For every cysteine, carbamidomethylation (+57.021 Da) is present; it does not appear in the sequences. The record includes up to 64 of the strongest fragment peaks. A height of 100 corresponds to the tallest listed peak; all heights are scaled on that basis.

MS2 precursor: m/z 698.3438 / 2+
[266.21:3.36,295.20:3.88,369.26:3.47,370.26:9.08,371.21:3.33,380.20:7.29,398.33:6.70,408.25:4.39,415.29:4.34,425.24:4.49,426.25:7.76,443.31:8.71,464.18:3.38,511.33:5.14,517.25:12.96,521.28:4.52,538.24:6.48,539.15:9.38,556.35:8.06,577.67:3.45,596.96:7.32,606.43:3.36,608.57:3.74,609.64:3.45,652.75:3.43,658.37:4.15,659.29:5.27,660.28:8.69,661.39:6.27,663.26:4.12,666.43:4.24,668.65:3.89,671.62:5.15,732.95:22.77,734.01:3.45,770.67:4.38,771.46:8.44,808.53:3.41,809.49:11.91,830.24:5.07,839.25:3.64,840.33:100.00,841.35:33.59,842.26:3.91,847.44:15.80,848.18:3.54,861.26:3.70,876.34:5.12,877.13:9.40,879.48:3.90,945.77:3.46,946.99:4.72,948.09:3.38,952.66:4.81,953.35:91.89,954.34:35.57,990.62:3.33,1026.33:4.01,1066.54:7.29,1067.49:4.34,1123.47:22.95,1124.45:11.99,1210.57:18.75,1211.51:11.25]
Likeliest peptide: GQSGIIYCFSQK[Label:13C(6)15N(2)], firm
PTMs: a heavy SILAC label on K12
Calculated monoisotopic mass: 1394.6744 Da
Precursor mass error: -1.0 ppm
Bonds covered: 7 of 11
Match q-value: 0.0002
From protein: ATP-dependent DNA helicase Q1 (RECQL, P46063)
Location: 314-325
Protein's organism: Homo sapiens
Labelled peaks: 266.21 -> y2-NH3, 370.26 -> y3, 415.29 -> a5, 425.24 -> b5-H2O, 426.25 -> b5-NH3, 443.31 -> b5, 517.25 -> y4, 538.24 -> b6-H2O, 539.15 -> b6-NH3, 556.35 -> b6, 659.29 -> y5-H2O, 660.28 -> y5-NH3, 840.33 -> y6, 841.35 -> y6 isotope, 861.26 -> b8-H2O, 879.48 -> b8, 953.35 -> y7, 954.34 -> y7 isotope, 1026.33 -> b9, 1066.54 -> y8, 1067.49 -> y8 isotope, 1123.47 -> y9, 1124.45 -> y9 isotope, 1210.57 -> y10, 1211.51 -> y10 isotope

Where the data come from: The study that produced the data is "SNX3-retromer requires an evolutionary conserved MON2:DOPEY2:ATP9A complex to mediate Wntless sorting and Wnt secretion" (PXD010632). The material is from Homo sapiens. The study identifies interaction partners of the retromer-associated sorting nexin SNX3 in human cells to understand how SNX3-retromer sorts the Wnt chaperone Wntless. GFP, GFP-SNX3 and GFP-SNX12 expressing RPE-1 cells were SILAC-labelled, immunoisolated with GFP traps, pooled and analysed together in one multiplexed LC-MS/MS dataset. Enzyme: trypsin. Mass spectrometer LTQ Orbitrap Velos, fragmentation CID. Fragment tolerance: 0.5 m/z.